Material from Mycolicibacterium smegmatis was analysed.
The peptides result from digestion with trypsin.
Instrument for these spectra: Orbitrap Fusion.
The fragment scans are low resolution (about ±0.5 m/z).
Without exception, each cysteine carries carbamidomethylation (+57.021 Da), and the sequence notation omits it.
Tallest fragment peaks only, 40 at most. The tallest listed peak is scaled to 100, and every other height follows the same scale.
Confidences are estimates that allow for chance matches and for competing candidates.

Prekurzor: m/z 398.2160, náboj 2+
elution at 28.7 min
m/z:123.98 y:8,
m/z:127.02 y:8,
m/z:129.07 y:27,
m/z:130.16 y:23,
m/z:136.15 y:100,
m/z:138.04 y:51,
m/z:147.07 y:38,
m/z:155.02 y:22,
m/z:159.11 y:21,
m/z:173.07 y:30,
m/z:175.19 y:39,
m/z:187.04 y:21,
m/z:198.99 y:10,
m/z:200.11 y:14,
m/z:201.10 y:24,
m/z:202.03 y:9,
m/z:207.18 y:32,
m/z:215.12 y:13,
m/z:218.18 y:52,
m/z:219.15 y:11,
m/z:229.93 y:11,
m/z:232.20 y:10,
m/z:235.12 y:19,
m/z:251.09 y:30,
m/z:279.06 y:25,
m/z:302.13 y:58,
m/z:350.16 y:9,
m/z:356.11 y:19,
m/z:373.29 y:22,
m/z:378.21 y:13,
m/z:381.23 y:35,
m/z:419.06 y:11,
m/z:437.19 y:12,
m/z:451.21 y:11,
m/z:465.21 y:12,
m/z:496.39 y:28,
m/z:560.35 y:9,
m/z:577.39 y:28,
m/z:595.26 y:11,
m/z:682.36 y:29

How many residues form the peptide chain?
Its length is 7 residues.

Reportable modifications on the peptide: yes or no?
No, none.

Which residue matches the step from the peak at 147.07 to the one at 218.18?
The residue mass of alanine (A) is 71.04, which matches the gap of 71.11.

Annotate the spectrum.
imm(Y) (136.15); y2 (218.18); y1 (147.07); y3 (381.23); a2 (173.07); y6 (682.36); y4 (496.39); y1-H2O (129.07); b2 (201.10); y2-H2O (200.11); y5 (595.26); b5-H2O (560.35)

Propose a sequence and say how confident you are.
1. LSVDYAK - 99%